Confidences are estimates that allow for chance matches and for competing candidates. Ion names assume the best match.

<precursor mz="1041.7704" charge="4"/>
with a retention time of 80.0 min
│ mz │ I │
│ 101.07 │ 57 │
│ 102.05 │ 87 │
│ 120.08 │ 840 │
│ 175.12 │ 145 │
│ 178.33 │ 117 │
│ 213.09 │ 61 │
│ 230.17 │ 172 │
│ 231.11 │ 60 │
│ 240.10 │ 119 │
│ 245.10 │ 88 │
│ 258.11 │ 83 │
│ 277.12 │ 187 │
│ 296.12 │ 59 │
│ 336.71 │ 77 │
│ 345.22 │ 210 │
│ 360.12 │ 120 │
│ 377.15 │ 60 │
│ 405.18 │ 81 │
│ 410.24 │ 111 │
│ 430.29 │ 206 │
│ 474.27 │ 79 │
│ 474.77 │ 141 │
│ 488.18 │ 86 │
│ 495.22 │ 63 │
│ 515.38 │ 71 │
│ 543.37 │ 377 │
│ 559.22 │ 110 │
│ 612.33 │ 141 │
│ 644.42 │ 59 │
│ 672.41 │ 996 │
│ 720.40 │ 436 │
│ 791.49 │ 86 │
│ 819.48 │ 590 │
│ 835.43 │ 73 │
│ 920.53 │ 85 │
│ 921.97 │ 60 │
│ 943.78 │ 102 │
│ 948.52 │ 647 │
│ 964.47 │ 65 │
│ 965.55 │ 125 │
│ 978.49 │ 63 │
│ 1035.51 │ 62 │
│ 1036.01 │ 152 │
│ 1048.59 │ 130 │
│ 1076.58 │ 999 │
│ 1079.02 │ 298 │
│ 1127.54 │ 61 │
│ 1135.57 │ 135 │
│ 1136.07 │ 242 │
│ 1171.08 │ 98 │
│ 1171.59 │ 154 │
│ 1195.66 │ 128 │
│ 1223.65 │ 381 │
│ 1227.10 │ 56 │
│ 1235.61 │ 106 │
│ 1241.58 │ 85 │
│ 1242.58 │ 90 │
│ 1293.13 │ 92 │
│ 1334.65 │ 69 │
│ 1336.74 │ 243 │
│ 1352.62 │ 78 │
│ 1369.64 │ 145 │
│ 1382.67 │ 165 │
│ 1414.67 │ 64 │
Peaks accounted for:
m/z 175.12: y1 +R
m/z 345.22: y3 +GL
m/z 474.27: y4 +E
m/z 720.40: y6 +FV
m/z 835.43: y7 +D
m/z 964.47: y8 +E
m/z 1127.54: y9 +Y
m/z 1241.58: y11 +GG
m/z 1369.64: y12 +Q
m/z 978.49: y15(2+) +NK[+229.1629]D
m/z 1035.51: y16(2+) +N
m/z 1079.02: y17(2+) +S
m/z 1135.57: y18(2+) +I
m/z 1171.08: y19(2+) +A
m/z 1414.67: y23(2+)
m/z 430.29: b1 +[+229.1629]-K[+72.0211]
m/z 543.37: b2 +I
m/z 672.41: b3 +E
m/z 336.71: b3(2+)
m/z 819.48: b4 +F
m/z 410.24: b4(2+)
m/z 948.52: b5 +E
m/z 474.77: b5(2+)
m/z 1076.58: b6 +Q
m/z 1223.65: b7 +F
m/z 612.33: b7(2+)
m/z 1336.74: b8 +L
m/z 1352.62: y12-NH3
m/z 515.38: a2
m/z 644.42: a3
m/z 791.49: a4
m/z 920.53: a5
m/z 1048.59: a6
m/z 1195.66: a7
m/z 240.10: internal-EQ-H2O
m/z 258.11: internal-EQ
m/z 277.12: internal-EF
m/z 405.18: internal-FEQ
m/z 101.07: imm(Q)
m/z 102.05: imm(E)
m/z 120.08: imm(F)
m/z 230.17: tag ion
m/z 1036.01: y16(2+)+i
m/z 1136.07: y18(2+)+i
m/z 1171.59: y19(2+)+i
m/z 1242.58: y11+i
Top candidate: [+229.1629]-K[+72.0211]IEFEQFLPMMQAISNNK[+229.1629]DQGGYEDFVEGLR [75%]; another sequence or form [25%]

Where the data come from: This sample is of Mus musculus origin. Sample details: strain: C57BL/6J; material: quadriceps muscle; extract: TiO2 phosphopeptide enrichment (acetyl-lysine flow-through); sex: male; mixed groups: young, aged, aged + Corylin, pooled reference. Proteolysis was carried out with trypsin. Instrument used: Orbitrap Fusion Lumos.